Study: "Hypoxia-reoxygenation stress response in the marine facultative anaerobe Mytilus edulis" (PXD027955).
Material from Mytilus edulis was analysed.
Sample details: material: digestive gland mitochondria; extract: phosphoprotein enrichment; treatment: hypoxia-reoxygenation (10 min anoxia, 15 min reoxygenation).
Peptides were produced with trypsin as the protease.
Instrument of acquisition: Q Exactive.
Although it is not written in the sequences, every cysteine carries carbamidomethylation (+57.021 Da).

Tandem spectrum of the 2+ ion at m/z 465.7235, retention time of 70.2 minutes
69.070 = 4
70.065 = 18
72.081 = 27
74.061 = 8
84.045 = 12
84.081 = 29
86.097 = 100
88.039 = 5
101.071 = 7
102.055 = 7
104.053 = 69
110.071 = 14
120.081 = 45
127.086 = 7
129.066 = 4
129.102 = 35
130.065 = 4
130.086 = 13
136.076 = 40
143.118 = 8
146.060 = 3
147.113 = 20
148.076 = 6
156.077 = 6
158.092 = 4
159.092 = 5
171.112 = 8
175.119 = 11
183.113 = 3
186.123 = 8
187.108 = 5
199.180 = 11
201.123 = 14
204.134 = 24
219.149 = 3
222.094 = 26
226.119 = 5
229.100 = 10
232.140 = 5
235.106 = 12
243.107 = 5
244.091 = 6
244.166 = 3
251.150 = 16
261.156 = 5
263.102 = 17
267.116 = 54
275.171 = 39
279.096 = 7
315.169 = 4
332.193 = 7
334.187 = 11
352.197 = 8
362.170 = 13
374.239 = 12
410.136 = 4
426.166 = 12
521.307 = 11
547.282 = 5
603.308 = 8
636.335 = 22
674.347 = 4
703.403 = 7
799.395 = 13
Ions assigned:
147.113 → y1 +K
204.134 → y2 +G
275.171 → y3 +A
374.239 → y4 +V
521.307 → y5 +F
261.156 → y5^2+
636.335 → y6 +D
799.395 → y7 +Y
410.136 → b3 +MYD
129.102 → y1-H2O
130.086 → y1-NH3
186.123 → y2-H2O
187.108 → y2-NH3
267.116 → a2
101.071 → internal AG-CO
129.066 → internal AG
143.118 → internal VA-CO
171.112 → internal VA
235.106 → internal DF-CO
263.102 → internal DF
279.096 → internal YD
362.170 → internal DFV
426.166 → internal YDF
72.081 → Imm-V
84.081 → Imm-K-NH3
88.039 → Imm-D
104.053 → Imm-M
120.081 → Imm-F
136.076 → Imm-Y
Proposed peptide: MYDFVAGK, near certain, 99%
Mods: none
Formula: C43H63N9O12S
Monoisotopic mass: 929.4317 Da
Intensity explained: 60%
Cleavages seen: 7 of 7
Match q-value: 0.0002
From protein: Glycerol-3-phosphate dehydrogenase (MEDL_36895, A0A8S3SQH3)
Position in protein: 232-239
Taxon: Mytilus edulis
Precursor neutral mass: 929.432 Da
Residues the ladder does not order: none